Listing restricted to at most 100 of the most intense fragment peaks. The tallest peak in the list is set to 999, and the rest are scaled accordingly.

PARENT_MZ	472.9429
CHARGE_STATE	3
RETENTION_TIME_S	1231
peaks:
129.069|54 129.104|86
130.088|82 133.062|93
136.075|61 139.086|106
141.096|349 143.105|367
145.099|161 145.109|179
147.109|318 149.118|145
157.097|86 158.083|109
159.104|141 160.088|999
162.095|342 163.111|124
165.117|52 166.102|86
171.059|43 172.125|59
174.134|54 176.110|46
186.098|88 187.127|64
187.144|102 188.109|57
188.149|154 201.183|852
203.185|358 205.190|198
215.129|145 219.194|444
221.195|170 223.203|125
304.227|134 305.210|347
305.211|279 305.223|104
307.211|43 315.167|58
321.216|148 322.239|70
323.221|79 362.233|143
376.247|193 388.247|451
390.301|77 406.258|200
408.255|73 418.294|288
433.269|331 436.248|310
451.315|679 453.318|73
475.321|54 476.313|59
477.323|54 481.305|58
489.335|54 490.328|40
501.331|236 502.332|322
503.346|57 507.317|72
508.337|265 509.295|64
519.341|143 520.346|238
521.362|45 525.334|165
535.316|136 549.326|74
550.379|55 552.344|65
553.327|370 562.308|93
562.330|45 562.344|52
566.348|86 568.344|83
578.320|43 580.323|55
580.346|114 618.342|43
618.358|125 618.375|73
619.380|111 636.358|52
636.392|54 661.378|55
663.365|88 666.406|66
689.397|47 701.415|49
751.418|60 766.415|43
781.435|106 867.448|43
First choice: (itraq8)-TFIDQGK(itraq8)
Match probability: 90%
Modified residues: an iTRAQ 8-plex tag on the N-terminus and an iTRAQ 8-plex tag on K7; Elemental formula: C50[13C]14H105N15[15N]2O18; Monoisotopic mass: 1415.8234 Da; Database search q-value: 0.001; Protein match: GTP:AMP phosphotransferase AK3, mitochondrial (Ak3, Q9WTP7); Residues: 58-64; Protein's organism: Mus musculus; Neutral mass: 1415.807 Da
Identified fragments: 451.32 y1, 508.34 y2, 636.39 y3, 751.42 y4, 406.26 b1, 553.33 b2, 666.41 b3, 781.44 b4, 490.33 y2-H2O, 535.32 b2-H2O, 525.33 a2, 305.21 tag ion

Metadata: The specimen is from Mus musculus. Enzyme: trypsin. Spectra from TripleTOF 5600.